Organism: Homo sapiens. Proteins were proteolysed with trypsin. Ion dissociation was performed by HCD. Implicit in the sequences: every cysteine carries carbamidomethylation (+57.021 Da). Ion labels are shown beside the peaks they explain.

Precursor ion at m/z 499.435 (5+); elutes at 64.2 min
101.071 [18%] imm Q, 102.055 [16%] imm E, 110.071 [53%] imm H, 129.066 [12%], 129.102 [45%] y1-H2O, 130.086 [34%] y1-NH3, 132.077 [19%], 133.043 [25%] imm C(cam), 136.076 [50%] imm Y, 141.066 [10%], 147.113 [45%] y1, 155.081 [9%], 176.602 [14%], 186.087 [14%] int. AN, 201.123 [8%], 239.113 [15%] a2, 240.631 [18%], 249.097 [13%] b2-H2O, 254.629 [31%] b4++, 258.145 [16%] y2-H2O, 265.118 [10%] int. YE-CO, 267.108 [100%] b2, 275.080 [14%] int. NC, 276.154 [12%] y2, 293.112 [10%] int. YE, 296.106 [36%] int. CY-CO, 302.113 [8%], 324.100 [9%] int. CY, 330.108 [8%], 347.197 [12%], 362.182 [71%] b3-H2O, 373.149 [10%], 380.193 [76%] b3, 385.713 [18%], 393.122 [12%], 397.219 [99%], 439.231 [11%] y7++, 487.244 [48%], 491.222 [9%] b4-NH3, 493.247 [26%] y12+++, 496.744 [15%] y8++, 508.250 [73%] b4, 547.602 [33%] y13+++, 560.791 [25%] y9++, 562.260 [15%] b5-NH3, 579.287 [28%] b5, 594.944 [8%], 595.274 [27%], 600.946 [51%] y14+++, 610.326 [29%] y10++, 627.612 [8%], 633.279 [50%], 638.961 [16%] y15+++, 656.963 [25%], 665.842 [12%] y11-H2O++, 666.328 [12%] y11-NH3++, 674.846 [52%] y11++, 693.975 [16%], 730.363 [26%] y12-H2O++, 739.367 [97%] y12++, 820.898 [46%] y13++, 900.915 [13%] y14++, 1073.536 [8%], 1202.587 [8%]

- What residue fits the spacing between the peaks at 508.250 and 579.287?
  Between the peaks lies a gap of 71.037, matching alanine (A), for which the residue mass is 71.037.

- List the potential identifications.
  HELQANCYEEVKDRCTLAEK
Estimated confidence: high
Other candidates: none close

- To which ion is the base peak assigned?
  mz=267.108; ion=b2; description=the first 2 residues (HE), charge 1+

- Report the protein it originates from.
  Cofilin-1 (CFL1, P23528), residues 133 to 152.